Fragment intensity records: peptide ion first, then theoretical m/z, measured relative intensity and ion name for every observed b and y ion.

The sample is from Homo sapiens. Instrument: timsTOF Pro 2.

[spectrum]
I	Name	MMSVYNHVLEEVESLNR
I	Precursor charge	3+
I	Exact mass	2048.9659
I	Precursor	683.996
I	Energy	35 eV
# m/z (Th), RA, assignment
289.162, 82.4, y2
402.246, 29.6, y3
489.278, 35.2, y4
618.321, 100.0, y5
662.846, 44.8, y11 2+
717.389, 7.2, y6
719.868, 37.6, y12 2+
801.400, 27.2, y13 2+
846.432, 36.0, y7
863.354, 22.4, b7
894.450, 68.0, y15 2+
975.474, 51.2, y8
1088.558, 15.2, y9
1187.627, 8.8, y10

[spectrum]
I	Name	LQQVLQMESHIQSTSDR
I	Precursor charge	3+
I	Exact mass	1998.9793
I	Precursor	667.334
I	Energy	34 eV
# m/z (Th), RA, assignment
242.150, 45.5, b2
370.208, 100.0, b3
377.178, 43.7, y3
469.277, 73.6, b4
472.233, 10.8, y8 2+
478.226, 32.0, y4
515.749, 34.2, y9 2+
565.258, 16.5, y5
580.271, 19.9, y10 2+
582.361, 28.6, b5
597.800, 35.1, b10 2+
645.791, 62.4, y11 2+
693.316, 49.3, y6
709.820, 47.6, y12 2+
710.420, 23.4, b6
766.362, 90.5, y13 2+
806.400, 79.6, y7
812.412, 8.7, b14 2+
815.896, 74.0, y14 2+
879.926, 89.2, y15 2+
913.441, 37.2, b16 2+
943.459, 43.3, y8
943.955, 29.9, y16 2+
1030.491, 22.5, y9
1159.534, 38.5, y10
1194.594, 3.9, b10
1290.574, 23.8, y11
1418.633, 7.8, y12
1531.717, 18.6, y13
1630.785, 4.3, y14

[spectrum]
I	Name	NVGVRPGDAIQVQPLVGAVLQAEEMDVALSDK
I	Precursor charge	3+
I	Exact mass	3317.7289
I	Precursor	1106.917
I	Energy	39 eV
# m/z (Th), RA, assignment
349.172, 29.3, y3
462.256, 87.9, y4
526.310, 24.2, b5
533.293, 27.3, y5
554.299, 86.9, b11 2+
603.833, 69.7, b12 2+
632.361, 73.7, y6
667.862, 59.6, b13 2+
668.308, 41.4, y12 2+
724.851, 73.7, y13 2+
747.388, 53.5, y7
772.931, 68.7, b15 2+
822.465, 19.2, b16 2+
866.448, 21.2, b9
878.429, 72.7, y8
886.494, 82.8, b18 2+
936.029, 55.6, b19 2+
979.532, 25.2, b10
992.571, 41.4, b20 2+
993.017, 27.3, y19 2+
1007.471, 33.3, y9
1056.600, 68.7, b21 2+
1092.118, 73.7, b22 2+
1106.580, 78.8, y21 2+
1107.591, 100.0, b11
1136.514, 45.5, y10
1156.640, 59.6, b23 2+
1206.659, 11.1, b12
1207.551, 25.2, y11
1286.681, 58.6, b25 2+
1334.718, 35.4, b13
1335.610, 37.4, y12
1344.195, 48.5, b26 2+
1448.694, 51.5, y13
1485.790, 24.2, b29 2+
1547.762, 33.3, y14
1643.923, 40.4, b16
1675.821, 65.7, y16

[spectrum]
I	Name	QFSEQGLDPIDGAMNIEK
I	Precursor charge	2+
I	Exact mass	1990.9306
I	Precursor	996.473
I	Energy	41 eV
# m/z (Th), RA, assignment
276.134, 33.6, b2
389.239, 100.0, y3
620.267, 32.8, b5
634.323, 15.3, y5
762.381, 25.2, y7
790.373, 13.7, b7
877.408, 29.8, y8
905.400, 44.3, b8
1087.545, 15.3, y10
1115.537, 26.7, b10
1202.572, 21.4, y11
1230.564, 65.6, b11

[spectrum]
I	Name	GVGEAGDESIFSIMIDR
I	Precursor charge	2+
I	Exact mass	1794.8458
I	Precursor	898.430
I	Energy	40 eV
# m/z (Th), RA, assignment
214.119, 100.0, b3
290.146, 32.2, y2
343.161, 47.1, b4
403.230, 52.9, y3
414.198, 37.2, b5
534.270, 71.1, y4
586.247, 67.8, b7
647.354, 39.7, y5
715.289, 62.8, b8
734.387, 35.5, y6
802.321, 55.4, b9
881.455, 57.9, y7
915.405, 56.2, b10
994.539, 52.1, y8
1062.474, 28.9, b11
1081.571, 44.6, y9
1210.614, 51.2, y10
1262.590, 9.9, b13
1325.641, 7.4, y11
1382.662, 8.3, y12
1453.699, 40.5, y13

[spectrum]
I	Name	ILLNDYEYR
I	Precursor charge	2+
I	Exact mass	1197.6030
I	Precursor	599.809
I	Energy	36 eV
# m/z (Th), RA, assignment
630.288, 88.3, y4
745.315, 9.0, y5
859.358, 70.3, y6
972.442, 43.2, y7
1024.499, 48.7, b8
1085.526, 100.0, y8

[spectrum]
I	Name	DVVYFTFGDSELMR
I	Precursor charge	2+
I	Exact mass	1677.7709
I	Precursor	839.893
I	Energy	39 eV
# m/z (Th), RA, assignment
314.171, 74.7, b3
624.303, 25.3, b5
635.318, 27.6, y5
807.367, 100.0, y7
954.435, 56.3, y8
1055.483, 43.7, y9
1131.499, 75.9, b10
1202.551, 23.0, y10
1365.614, 43.7, y11

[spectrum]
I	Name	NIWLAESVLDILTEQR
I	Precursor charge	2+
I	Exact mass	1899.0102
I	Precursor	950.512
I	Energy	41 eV
# m/z (Th), RA, assignment
303.178, 62.7, y2
414.214, 78.8, b3
432.220, 65.2, y3
527.298, 47.5, b4
533.268, 38.1, y4
646.352, 100.0, y5
727.377, 61.9, b6
759.436, 16.1, y6
814.409, 44.1, b7
874.463, 54.2, y7
913.478, 22.0, b8
987.547, 57.6, y8
1086.615, 40.7, y9
1173.647, 36.5, y10
1302.690, 25.4, y11
1373.727, 17.8, y12
1486.811, 38.1, y13

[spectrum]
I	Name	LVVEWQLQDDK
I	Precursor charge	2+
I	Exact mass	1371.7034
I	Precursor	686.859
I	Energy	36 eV
# m/z (Th), RA, assignment
262.140, 27.7, y2
377.167, 78.6, y3
441.271, 10.7, b4
505.225, 56.2, y4
618.309, 48.2, y5
627.350, 24.1, b5
746.368, 99.1, y6
755.409, 49.1, b6
868.493, 42.8, b7
932.447, 33.0, y7
1061.490, 100.0, y8
1160.558, 51.8, y9